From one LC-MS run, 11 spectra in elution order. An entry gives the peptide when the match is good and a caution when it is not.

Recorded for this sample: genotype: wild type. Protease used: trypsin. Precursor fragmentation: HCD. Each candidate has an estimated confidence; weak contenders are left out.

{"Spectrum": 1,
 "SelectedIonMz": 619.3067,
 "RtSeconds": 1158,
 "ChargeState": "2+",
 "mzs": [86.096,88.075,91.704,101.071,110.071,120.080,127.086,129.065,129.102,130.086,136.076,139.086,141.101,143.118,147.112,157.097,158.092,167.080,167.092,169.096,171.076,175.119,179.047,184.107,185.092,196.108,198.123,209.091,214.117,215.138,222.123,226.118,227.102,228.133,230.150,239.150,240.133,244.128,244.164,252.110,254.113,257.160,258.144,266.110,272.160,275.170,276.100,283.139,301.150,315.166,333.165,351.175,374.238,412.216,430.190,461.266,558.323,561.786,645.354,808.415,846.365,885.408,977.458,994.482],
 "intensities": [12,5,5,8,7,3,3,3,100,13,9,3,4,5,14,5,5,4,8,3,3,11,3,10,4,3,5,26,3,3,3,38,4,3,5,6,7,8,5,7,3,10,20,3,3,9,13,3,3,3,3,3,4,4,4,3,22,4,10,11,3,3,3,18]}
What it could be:
#1 DKGEYSPSVQK: 0.99
Fragment ions: y1-H2O (129.10) | b2-H2O (226.12) | y5 (558.32) | y2-NH3 (258.14) | y9 (994.48) | y1 (147.11) | y1-NH3 (130.09) | y7 (808.42) | y2-H2O (257.16) | y6 (645.35) | y2 (275.17) | imm(Y) (136.08) | imm(Q) (101.07) | b2 (244.13) | internal PSVQ (412.22) | y3 (374.24) | y10^2 (561.79) | b4 (430.19) | b2-NH3 (227.10) | y4 (461.27) | b3-H2O (283.14) | internal KGE (315.17) | b8-H2O (846.37) | b3 (301.15) | y9-NH3 (977.46)

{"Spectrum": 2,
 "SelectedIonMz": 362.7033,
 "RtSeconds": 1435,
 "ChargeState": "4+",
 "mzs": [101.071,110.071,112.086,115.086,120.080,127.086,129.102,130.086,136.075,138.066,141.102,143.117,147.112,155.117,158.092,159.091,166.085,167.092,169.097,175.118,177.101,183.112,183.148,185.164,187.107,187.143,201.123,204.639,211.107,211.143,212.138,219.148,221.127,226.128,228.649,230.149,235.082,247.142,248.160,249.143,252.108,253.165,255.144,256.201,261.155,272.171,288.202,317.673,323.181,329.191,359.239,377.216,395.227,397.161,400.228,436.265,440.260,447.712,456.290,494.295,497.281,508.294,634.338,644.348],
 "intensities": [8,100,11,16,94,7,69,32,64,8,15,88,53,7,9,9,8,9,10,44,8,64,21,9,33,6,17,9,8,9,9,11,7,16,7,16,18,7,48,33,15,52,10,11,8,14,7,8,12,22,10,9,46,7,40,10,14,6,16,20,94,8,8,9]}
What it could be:
#1 [Carbamidomethyl]-LRPLYNHPAGPR: 0.60
Fragment ions: imm(H) (110.07) | y5 (497.28) | a1 (143.12) | imm(Y) (136.08) | y1 (175.12) | y4 (400.23) | y5^2 (249.14) | y3 (329.19) | y2 (272.17) | imm(R-NH3) (112.09) | y2-NH3 (255.14) | y1-NH3 (158.09) | y6^2 (317.67) | y6 (634.34) | y8-NH3^2 (447.71)

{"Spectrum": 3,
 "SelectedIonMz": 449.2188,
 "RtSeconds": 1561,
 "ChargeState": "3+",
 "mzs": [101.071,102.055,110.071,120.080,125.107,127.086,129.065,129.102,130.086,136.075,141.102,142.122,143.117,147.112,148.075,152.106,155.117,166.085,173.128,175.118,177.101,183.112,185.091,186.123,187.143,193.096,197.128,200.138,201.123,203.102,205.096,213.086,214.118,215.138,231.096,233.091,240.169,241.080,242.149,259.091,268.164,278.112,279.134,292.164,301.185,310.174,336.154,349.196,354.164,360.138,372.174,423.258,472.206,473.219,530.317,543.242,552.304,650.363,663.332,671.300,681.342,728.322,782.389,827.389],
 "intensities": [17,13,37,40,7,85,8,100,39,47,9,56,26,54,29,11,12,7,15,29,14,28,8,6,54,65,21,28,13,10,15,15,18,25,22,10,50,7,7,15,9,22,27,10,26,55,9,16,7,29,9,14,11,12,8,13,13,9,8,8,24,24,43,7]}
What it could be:
#1 [Carbamidomethyl]-YGLQVGGAAC[Carbamidomethyl]HR: 0.70
Fragment ions: a1 (193.10) | imm(Y) (136.08) | imm(H) (110.07) | y1 (175.12) | y7 (728.32) | b2 (278.11) | imm(Q) (101.07) | y4 (543.24) | y3 (472.21) | y6^2 (336.15) | y6 (671.30) | y8 (827.39)

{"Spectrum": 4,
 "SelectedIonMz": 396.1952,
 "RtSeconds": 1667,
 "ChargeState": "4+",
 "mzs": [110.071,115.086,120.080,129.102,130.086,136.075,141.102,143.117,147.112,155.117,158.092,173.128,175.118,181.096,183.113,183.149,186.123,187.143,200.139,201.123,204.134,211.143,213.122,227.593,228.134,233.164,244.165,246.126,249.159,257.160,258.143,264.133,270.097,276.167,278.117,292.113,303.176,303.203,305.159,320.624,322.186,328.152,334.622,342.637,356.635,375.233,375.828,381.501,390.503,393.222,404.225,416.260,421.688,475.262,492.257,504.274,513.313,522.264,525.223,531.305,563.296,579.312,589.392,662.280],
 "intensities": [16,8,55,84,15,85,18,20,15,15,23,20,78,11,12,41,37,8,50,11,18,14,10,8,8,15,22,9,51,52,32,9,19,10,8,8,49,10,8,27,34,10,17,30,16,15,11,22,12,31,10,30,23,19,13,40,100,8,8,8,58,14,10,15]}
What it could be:
#1 [Carbamidomethyl]-VC[Carbamidomethyl]HAHPTLSEAFR: 0.65
#2 VC[Carbamidomethyl]H[Carbamidomethyl]AHPTLSEAFR: 0.05
Same sequence; the site is what is uncertain.
Fragment ions (first sequence): a1 (129.10) | y1 (175.12) | imm(F) (120.08) | y2 (322.19) | y3 (393.22) | y1-NH3 (158.09) | b7-H2O^2 (421.69) | imm(H) (110.07) | b5 (662.28) | b4 (525.22) | y4 (522.26) | b3^2 (227.59)

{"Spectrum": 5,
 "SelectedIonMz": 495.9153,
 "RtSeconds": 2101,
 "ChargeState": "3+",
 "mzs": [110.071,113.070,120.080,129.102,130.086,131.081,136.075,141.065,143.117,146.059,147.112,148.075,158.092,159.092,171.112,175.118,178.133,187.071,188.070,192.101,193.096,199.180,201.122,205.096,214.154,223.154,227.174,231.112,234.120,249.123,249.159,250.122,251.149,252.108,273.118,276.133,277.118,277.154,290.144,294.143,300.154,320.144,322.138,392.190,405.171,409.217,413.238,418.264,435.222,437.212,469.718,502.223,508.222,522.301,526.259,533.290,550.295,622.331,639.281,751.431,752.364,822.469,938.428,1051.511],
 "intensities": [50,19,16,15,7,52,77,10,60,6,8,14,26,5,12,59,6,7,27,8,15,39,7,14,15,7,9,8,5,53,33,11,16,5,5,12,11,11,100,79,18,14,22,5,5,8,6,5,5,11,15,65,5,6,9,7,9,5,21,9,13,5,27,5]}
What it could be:
#1 [Carbamidomethyl]-TYIIGELHPDDR: 0.70
Fragment ions: y2 (290.14) | a2 (294.14) | imm(Y) (136.08) | y4 (502.22) | internal IG-CO (143.12) | y1 (175.12) | a1 (131.08) | imm(H) (110.07) | internal II-CO (199.18) | internal YI-CO (249.16) | y8 (938.43) | y1-NH3 (158.09) | b2 (322.14) | y5 (639.28) | internal IGE (300.15) | internal LH (251.15) | y8^2 (469.72) | y5^2 (320.14) | y6 (752.36) | internal IG (171.11) | internal YI (277.15) | internal GELH (437.21) | internal II (227.17) | y9^2 (526.26) | internal GE (187.07) | internal LH-CO (223.15) | internal IIGE (413.24) | y3 (405.17) | y9 (1051.51) | y2-NH3 (273.12) | b3 (435.22)

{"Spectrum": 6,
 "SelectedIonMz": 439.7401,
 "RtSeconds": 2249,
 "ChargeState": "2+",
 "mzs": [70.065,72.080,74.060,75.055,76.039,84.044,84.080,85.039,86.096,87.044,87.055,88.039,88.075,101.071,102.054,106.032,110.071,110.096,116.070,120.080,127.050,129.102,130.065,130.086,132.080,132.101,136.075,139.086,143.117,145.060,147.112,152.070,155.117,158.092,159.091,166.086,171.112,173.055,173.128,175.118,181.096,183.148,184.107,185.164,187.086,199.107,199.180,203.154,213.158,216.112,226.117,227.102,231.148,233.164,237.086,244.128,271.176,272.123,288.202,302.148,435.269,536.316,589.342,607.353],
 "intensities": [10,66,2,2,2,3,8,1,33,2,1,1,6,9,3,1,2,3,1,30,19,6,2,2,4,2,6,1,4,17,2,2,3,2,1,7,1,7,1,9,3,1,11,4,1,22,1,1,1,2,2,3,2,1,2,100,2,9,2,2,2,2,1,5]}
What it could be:
#1 [Carbamidomethyl]-DVATFLR: 0.70
Fragment ions: a2 (244.13) | imm(V) (72.08) | imm(L/I) (86.10) | imm(F) (120.08) | a1 (145.06) | y1 (175.12) | b2 (272.12) | b1 (173.06) | y5 (607.35) | internal VA-CO (143.12) | y2 (288.20) | y3 (435.27) | y4 (536.32) | y1-NH3 (158.09) | imm(T) (74.06) | y2-NH3 (271.18) | internal VA (171.11) | imm(D) (88.04) | y5-H2O (589.34)

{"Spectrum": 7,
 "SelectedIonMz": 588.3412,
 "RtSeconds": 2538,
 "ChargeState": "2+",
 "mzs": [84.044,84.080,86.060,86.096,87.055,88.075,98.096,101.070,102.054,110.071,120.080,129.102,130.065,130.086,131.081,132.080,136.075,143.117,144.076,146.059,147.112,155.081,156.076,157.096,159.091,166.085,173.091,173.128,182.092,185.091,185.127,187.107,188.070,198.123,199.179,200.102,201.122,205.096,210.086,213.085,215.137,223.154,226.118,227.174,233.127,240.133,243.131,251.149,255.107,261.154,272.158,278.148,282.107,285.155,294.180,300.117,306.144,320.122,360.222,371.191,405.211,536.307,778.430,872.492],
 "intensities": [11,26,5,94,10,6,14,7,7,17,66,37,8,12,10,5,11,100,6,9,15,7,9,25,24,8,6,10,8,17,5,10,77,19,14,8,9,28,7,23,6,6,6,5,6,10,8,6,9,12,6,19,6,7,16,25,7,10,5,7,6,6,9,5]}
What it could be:
#1 [Carbamidomethyl]-LNSFIALVNK: 0.30
Fragment ions: a1 (143.12) | imm(L/I) (86.10) | imm(F) (120.08) | y1-H2O (129.10) | imm(K-NH3) (84.08) | y1 (147.11) | y2 (261.15) | y1-NH3 (130.09) | imm(N) (87.06) | b2 (285.16) | y3 (360.22)

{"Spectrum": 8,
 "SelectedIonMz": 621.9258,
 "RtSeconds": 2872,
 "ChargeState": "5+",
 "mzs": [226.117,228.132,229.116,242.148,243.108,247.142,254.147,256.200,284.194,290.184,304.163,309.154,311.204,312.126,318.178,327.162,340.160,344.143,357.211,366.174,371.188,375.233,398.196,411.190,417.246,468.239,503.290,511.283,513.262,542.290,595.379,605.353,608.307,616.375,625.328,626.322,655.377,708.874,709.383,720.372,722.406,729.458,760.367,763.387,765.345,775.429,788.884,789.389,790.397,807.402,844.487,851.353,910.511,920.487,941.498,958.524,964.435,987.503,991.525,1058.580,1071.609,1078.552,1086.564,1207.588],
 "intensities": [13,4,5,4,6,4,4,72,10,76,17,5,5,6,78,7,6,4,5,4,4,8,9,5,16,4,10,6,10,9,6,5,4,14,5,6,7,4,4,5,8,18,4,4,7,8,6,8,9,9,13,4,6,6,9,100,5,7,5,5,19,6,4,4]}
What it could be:
#1 K[Glutaryl]VADALANAAGHLDDLPGALSALSDLHAHK: 0.40
Fragment ions: y7 (807.40) | y7-H2O (789.39) | y8 (920.49) | y10 (1078.55) | b15^2 (788.88) | y9 (991.53) | y6 (720.37) | y5 (605.35) | y14^2 (708.87) | b12-H2O^2 (608.31)

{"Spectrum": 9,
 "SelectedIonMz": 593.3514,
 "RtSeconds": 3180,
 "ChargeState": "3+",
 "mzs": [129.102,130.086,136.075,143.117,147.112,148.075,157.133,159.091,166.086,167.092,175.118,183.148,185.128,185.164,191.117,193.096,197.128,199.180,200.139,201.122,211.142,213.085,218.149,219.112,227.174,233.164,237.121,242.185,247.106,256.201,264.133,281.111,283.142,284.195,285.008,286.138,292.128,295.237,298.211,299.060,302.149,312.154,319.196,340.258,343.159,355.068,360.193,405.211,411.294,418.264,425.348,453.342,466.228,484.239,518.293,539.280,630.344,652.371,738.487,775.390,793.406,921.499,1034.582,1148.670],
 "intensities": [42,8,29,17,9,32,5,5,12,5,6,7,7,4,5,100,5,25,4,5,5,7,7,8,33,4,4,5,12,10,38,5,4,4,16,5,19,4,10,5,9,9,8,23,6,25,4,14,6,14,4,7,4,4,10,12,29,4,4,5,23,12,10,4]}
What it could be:
#1 [Carbamidomethyl]-YALLLLLKYPDVTAK: 0.75
Fragment ions: a1 (193.10) | y1-H2O (129.10) | a2 (264.13) | internal LL (227.17) | y6 (630.34) | imm(Y) (136.08) | internal LL-CO (199.18) | internal LLL (340.26) | y7 (793.41) | b2 (292.13) | b3 (405.21) | y4 (418.26) | y8 (921.50) | b4 (518.29) | internal ALL (298.21) | y9 (1034.58) | y1 (147.11) | internal PDV (312.15) | y3 (319.20) | y1-NH3 (130.09) | internal PD (213.09) | y2 (218.15) | internal AL (185.13) | internal LLLL (453.34) | internal ALLL (411.29) | internal LK (242.19) | y2-NH3 (201.12) | y7-H2O (775.39) | internal AL-CO (157.13) | y2-H2O (200.14) | internal PDVTA (484.24)

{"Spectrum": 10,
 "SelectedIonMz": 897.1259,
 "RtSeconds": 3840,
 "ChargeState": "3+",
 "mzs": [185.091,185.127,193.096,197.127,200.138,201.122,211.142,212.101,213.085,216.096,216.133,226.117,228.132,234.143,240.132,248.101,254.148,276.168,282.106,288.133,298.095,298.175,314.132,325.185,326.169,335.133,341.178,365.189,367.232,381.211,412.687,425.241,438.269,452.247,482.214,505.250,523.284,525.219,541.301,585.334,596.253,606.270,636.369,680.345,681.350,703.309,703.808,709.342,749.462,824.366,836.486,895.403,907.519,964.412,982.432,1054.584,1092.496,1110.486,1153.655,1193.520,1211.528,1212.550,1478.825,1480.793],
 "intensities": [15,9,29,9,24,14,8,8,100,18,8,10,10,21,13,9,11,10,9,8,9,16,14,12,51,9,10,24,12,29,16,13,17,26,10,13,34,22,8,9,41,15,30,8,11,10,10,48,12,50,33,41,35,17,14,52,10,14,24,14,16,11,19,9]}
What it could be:
#1 [Carbamidomethyl]-GIHC[Carbamidomethyl]AIDASQTPDIVFASILAAFSK: 0.75
Fragment ions: internal PD (213.09) | y10 (1054.58) | internal PDI (326.17) | b7 (824.37) | b6 (709.34) | b8 (895.40) | b5 (596.25) | y9 (907.52) | y5 (523.28) | y8 (836.49) | y6 (636.37) | y3 (381.21) | y4 (452.25) | y11 (1153.66) | a2 (200.14) | b3 (365.19) | b4 (525.22) | y2 (234.14) | y14 (1478.83) | internal SQ (216.10) | b9-H2O (964.41) | b7^2 (412.69) | b11 (1211.53) | internal PD-CO (185.09) | b11^2 (606.27) | b11-H2O (1193.52) | internal SI (201.12) | b9 (982.43) | b10 (1110.49) | internal TPD (314.13) | a6 (681.35) | b13-NH3^2 (703.81) | b2 (228.13) | b13-H2O^2 (703.31) | internal IHC[Carbamidomethyl]A (482.21) | internal AI (185.13) | internal HC[Carbamidomethyl] (298.10) | y2-H2O (216.13)

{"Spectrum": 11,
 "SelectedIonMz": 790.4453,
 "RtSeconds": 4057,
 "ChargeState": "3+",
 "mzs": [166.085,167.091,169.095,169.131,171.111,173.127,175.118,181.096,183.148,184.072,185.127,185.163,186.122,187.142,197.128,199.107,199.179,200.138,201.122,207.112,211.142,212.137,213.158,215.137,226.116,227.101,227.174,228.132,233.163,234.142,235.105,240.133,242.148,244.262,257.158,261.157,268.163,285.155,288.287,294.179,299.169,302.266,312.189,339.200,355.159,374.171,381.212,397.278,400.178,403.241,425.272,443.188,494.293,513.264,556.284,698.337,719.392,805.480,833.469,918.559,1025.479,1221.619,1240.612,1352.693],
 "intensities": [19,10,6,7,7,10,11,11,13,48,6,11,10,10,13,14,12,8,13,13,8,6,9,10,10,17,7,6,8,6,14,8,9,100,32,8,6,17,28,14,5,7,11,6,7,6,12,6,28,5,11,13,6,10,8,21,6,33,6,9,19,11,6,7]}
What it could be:
#1 YALQELLGDITLVIPTLIFSK with a sodium ion in place of a proton (+21.982 Da) (unlocalised): 0.40
Fragment ions: y7 (805.48) | b9 (1025.48) | b2 (235.11) | a2 (207.11) | y3 (381.21) | y8 (918.56) | b12 (1352.69) | y4 (494.29) | y2 (234.14) | y7^2 (403.24)